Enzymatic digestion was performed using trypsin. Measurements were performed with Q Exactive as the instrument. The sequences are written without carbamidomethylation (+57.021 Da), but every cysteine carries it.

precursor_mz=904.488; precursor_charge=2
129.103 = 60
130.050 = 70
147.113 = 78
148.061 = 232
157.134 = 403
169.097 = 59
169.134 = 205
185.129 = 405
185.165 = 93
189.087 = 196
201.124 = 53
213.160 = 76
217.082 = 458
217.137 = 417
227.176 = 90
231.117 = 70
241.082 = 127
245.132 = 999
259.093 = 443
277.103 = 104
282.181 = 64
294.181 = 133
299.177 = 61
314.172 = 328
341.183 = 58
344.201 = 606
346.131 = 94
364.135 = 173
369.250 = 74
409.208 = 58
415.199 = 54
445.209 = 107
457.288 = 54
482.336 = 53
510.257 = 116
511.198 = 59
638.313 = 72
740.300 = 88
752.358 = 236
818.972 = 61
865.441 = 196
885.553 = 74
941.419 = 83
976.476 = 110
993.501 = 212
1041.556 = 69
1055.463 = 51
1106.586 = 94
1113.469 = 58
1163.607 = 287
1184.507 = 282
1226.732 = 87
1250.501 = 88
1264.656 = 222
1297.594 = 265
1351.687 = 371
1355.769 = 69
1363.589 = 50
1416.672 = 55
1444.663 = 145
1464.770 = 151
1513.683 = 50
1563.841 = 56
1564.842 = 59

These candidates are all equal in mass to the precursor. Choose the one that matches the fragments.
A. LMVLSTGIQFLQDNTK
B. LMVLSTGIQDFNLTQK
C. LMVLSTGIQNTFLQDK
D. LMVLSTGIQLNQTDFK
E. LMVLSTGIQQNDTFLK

Answer: D (LMVLSTGIQLNQTDFK). b and y ions matched: 12 for A, 12 for B, 12 for C, 17 for D and 12 for E.

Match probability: 99%
Peak assignments:
b2 245.132
b3 344.201
internal-TD 217.082
a2 217.137
y12 1351.687
y10 1163.607
y6 752.358
y11 1264.656
y8 993.501
y7 865.441
internal-ST 189.087
y13 1464.770
y2 294.181
y4 510.257
y8-NH3 976.476
y9 1106.586
internal-VL-CO 185.165
y1 147.113
internal-VL 213.160
y5 638.313
internal-MV 231.117
internal-GIQ 299.177
y1-H2O 129.103
y14+i 1564.842
y3 409.208
y14 1563.841
b4 457.288
internal-LS 201.124
Probable co-eluting peptide: ALEMIDMHGGELFSEE/2 at m/z 904.40, with y1 148.061, b2 185.129, y2 277.103, b3 314.172, y3 364.135, b4 445.209, y4 511.198, b8 941.419, b10 1055.463, b11 1184.507, y11 1250.501, b12 1297.594, y12 1363.589, b13 1444.663